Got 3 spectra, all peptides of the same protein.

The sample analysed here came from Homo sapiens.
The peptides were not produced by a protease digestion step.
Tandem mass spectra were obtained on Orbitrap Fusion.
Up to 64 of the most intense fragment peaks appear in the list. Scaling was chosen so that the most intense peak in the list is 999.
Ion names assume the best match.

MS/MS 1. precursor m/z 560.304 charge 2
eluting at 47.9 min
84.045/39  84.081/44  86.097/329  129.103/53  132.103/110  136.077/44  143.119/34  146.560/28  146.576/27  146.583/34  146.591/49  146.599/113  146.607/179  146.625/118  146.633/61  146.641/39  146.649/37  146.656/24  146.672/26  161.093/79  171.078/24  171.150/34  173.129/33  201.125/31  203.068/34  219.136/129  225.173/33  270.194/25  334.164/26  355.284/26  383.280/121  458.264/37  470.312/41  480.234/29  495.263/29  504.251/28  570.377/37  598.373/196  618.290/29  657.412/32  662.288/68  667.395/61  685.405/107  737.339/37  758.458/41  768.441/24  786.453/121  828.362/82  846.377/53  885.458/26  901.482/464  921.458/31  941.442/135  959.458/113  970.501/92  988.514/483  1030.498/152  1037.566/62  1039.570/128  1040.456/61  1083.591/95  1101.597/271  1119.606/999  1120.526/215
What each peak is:
132.103 y(1) +L
219.136 y(2) +S
334.164 y(3) +D
737.339 y(7)
270.194 b(2) +RI
383.280 b(3) +L
470.312 b(4) +S
598.373 b(5) +Q
685.405 b(6) +S
786.453 b(7) +T
901.482 b(8) +D
988.514 b(9) +S
201.125 y(2)-H2O
667.395 b(6)-H2O
768.441 b(7)-H2O
970.501 b(9)-H2O
355.284 a(3)
570.377 a(5)
657.412 a(6)
758.458 a(7)
1119.606 p
84.045 imm. Q-NH3
86.097 imm. L/I
Plausible peptides: {"RILSQSTDSL": 0.99}

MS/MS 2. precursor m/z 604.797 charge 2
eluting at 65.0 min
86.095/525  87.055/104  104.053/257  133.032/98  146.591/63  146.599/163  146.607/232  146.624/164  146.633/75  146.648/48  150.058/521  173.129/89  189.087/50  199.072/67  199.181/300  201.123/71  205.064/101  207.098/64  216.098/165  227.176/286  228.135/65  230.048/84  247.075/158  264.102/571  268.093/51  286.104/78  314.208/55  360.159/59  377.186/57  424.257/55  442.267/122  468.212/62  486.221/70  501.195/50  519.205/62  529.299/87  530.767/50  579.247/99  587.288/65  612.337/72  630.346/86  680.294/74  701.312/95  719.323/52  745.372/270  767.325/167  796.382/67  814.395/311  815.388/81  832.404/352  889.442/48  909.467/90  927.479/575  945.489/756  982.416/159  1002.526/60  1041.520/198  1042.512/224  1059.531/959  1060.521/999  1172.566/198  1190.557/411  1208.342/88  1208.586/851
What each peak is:
150.058 y(1) +M
264.102 y(2) +N
377.186 y(3) +L
579.247 y(5) +DS
680.294 y(6) +T
767.325 y(7) +S
982.416 y(9) +SQ
227.176 b(2) +IL
314.208 b(3) +S
442.267 b(4) +Q
529.299 b(5) +S
630.346 b(6) +T
745.372 b(7) +D
832.404 b(8) +S
945.489 b(9) +L
1059.531 b(10) +N
247.075 y(2)-NH3
360.159 y(3)-NH3
424.257 b(4)-H2O
612.337 b(6)-H2O
814.395 b(8)-H2O
927.479 b(9)-H2O
1041.520 b(10)-H2O
1042.512 b(10)-NH3
199.181 a(2)
1208.586 p
173.129 int. LS-CO
189.087 int. ST
201.123 int. LS
216.098 int. SQ
228.135 int. LN
86.095 imm. L/I
87.055 imm. N
104.053 imm. M
Plausible peptides: {"ILSQSTDSLNM": 0.99}

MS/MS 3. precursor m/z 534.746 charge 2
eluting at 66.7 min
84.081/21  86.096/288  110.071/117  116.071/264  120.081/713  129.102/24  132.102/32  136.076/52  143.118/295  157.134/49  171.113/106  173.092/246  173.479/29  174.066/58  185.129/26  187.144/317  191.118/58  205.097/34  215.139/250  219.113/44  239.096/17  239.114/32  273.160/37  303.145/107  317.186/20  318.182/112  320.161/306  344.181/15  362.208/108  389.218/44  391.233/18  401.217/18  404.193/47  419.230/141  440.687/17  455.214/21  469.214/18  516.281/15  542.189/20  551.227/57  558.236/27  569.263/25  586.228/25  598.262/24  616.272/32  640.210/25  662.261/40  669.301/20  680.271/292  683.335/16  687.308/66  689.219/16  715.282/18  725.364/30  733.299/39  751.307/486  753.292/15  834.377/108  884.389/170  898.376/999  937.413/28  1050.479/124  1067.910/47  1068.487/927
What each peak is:
303.145 y(2) +HF
404.193 y(3) +T
551.227 y(4) +M[+15.9949]
680.271 y(5) +E
751.307 y(6) +A
898.376 y(7) +F
171.113 b(2) +GL
318.182 b(3) +F
389.218 b(4) +A
616.272 y(5)-CH4SO
662.261 y(5)-H2O
687.308 y(6)-CH4SO
733.299 y(6)-H2O
834.377 y(7)-CH4SO
440.687 y(7)-H2O^2
143.118 a(2)
1068.487 p
191.118 int. FA-CO
219.113 int. FA
239.114 int. TH
86.096 imm. L/I
110.071 imm. H
120.081 imm. F
Plausible peptides: {"GLFAEM[+15.9949]THF": 0.99}

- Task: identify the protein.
  Rho guanine nucleotide exchange factor 2 (ARHGEF2, Q92974).

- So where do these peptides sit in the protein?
  RILSQSTDSL (169-178), ILSQSTDSLNM (170-180), GLFAEMTHF (613-621).

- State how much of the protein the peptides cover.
  That is 21 of 986 residues, so 2%.